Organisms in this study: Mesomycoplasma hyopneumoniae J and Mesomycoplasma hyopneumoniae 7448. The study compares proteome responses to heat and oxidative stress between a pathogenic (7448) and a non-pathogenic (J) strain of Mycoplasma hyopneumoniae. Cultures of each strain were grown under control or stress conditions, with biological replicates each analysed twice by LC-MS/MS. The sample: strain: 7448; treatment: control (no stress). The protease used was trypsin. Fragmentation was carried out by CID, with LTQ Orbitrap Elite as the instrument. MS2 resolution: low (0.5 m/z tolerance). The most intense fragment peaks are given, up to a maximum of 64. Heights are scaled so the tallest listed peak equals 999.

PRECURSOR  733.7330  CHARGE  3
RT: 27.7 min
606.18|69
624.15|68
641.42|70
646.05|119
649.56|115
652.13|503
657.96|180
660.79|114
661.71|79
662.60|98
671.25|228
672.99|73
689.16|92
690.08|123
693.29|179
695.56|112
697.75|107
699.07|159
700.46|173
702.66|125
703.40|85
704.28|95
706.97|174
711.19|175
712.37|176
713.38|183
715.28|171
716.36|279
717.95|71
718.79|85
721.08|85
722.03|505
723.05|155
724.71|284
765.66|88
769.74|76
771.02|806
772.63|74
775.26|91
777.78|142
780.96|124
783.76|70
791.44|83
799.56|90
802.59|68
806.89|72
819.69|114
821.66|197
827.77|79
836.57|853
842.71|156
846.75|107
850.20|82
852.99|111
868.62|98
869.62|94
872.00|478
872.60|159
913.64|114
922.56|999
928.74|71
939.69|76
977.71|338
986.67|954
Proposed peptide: NLQTAMAGDNAGVLLRGVDRK
P(correct): 90%
PTMs: none
Chemical formula: C91H159N31O30S
Precursor error: +8.3 ppm
Intensity explained: 39%
Bonds covered: 7 of 20
Organism: Mesomycoplasma hyopneumoniae
Neutral mass: 2198.177 Da
Order taken from the database: N1-L2, A7-G8, N10-K21
Explained peaks:
606.18|69 ?
624.15|68 ?
641.42|70 ?
646.05|119 ?
649.56|115 y_12++
652.13|503 ?
657.96|180 ?
660.79|114 ?
661.71|79 ?
662.60|98 ?
671.25|228 ?
672.99|73 ?
689.16|92 ?
690.08|123 ?
693.29|179 ?
695.56|112 ?
697.75|107 ?
699.07|159 ?
700.46|173 ?
702.66|125 ?
703.40|85 ?
704.28|95 ?
706.97|174 y_13++
711.19|175 ?
712.37|176 b_7-H2O or y_6-H2O
713.38|183 b_7-NH3 or y_6-NH3
715.28|171 ?
716.36|279 ?
717.95|71 ?
718.79|85 ?
721.08|85 ?
722.03|505 ?
723.05|155 ?
724.71|284 ?
765.66|88 ?
769.74|76 ?
771.02|806 y_15++
772.63|74 ?
775.26|91 ?
777.78|142 ?
780.96|124 ?
783.76|70 ?
791.44|83 ?
799.56|90 ?
802.59|68 ?
806.89|72 ?
819.69|114 ?
821.66|197 ?
827.77|79 ?
836.57|853 y_16++
842.71|156 ?
846.75|107 ?
850.20|82 ?
852.99|111 ?
868.62|98 ?
869.62|94 ?
872.00|478 y_17++
872.60|159 ?
913.64|114 ?
922.56|999 y_18++
928.74|71 ?
939.69|76 ?
977.71|338 ?
986.67|954 y_19++